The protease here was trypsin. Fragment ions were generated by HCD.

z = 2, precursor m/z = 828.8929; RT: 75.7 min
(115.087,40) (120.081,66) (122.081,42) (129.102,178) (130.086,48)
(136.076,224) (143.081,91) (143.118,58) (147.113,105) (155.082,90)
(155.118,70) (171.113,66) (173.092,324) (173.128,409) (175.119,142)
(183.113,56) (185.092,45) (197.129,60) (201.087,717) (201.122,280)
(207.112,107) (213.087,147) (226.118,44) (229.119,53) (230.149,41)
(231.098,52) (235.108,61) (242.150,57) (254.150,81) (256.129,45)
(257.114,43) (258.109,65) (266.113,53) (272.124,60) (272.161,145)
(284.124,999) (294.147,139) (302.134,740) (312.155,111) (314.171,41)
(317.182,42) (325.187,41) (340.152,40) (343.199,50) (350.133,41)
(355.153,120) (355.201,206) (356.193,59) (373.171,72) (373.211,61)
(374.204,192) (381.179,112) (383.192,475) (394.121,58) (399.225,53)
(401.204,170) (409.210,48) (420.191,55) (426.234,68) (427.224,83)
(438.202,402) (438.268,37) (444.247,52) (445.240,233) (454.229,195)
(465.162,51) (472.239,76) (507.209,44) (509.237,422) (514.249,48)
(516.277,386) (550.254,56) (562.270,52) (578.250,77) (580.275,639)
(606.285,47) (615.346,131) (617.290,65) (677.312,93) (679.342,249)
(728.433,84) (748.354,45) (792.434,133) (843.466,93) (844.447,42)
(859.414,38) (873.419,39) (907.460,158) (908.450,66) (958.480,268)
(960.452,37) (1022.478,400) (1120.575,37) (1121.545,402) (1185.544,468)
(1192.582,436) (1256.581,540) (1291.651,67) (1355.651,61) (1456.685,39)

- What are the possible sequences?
  1. AETVAYDDLVAAGSM[+15.9949]K	very strong

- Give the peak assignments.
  [(115.087, "int AA-28"), (129.102, "y1-18"), (130.086, "y1-17"), (136.076, "immonium Y"), (143.081, "int AA"), (143.118, "int VA-28"), (147.113, "y1"), (171.113, "int VA"), (173.092, "a2"), (173.128, "int TV-28"), (183.113, "int TV-18"), (201.087, "b2"), (201.122, "int TV"), (207.112, "int AY-28"), (213.087, "int ET-18"), (229.119, "int DL"), (230.149, "y2-64"), (231.098, "int ET"), (235.108, "int AY"), (242.150, "int VAA"), (254.150, "int TVA-18"), (272.161, "int TVA"), (284.124, "b3-18"), (294.147, "y2"), (302.134, "b3"), (317.182, "y3-64"), (350.133, "int AYD"), (374.204, "y4-64"), (381.179, "y3"), (383.192, "b4-18"), (394.121, "int YDD"), (399.225, "int DLVA"), (401.204, "b4"), (420.191, "y4-18"), (438.202, "y4"), (444.247, "a5"), (445.240, "y5-64"), (454.229, "y9(2+)"), (465.162, "int AYDD"), (472.239, "b5"), (507.209, "int YDDL"), (509.237, "y5"), (516.277, "y6-64"), (562.270, "y6-18"), (580.275, "y6"), (615.346, "y7-64"), (617.290, "b6-18"), (679.342, "y7"), (728.433, "y8-64"), (792.434, "y8"), (907.460, "y9"), (958.480, "y10-64"), (1022.478, "y10"), (1121.545, "y11-64"), (1185.544, "y11"), (1192.582, "y12-64"), (1256.581, "y12"), (1291.651, "y13-64"), (1355.651, "y13"), (1456.685, "y14")]